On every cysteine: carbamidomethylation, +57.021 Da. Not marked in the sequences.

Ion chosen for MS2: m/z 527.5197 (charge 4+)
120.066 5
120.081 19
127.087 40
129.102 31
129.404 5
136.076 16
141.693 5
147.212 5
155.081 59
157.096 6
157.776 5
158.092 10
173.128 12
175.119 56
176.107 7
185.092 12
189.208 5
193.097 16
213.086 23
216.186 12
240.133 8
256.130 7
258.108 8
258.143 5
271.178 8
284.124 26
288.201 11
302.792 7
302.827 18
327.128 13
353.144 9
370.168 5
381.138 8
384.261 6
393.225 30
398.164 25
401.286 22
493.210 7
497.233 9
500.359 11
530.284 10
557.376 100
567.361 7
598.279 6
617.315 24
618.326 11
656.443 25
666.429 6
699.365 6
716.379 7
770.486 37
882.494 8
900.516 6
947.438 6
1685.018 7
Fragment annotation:
F immonium: 120.081
Y immonium: 136.076
y1-NH3: 158.092
y1: 175.119
b3-H2O^2: 185.092
b2-H2O: 240.133
b2: 258.143
b3-NH3: 370.168
y3: 393.225
y4: 530.284
b5-NH3: 598.279
y5: 617.315
y6-NH3: 699.365
y6: 716.379
Proposed peptide: KEELDTYRNELVSHFAR (0.90)
Modifications: none | Molecular formula: C92H143N27O30 | Calculated monoisotopic mass: 2106.0494 Da | From protein: Z-ring associated protein G (PMI3667, B4EXL7) | Residues: 42-58 | Protein's organism: Proteus mirabilis | Observed mass: 2106.050 Da

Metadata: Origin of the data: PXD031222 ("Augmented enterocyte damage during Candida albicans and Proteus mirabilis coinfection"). Species listed for the study: Candida albicans and Proteus mirabilis HI4320. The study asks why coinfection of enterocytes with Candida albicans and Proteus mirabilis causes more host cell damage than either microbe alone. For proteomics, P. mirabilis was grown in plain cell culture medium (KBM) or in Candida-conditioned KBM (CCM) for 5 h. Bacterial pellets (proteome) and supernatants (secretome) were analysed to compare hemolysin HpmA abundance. Proteins were proteolysed with trypsin. The instrument was Q Exactive HF.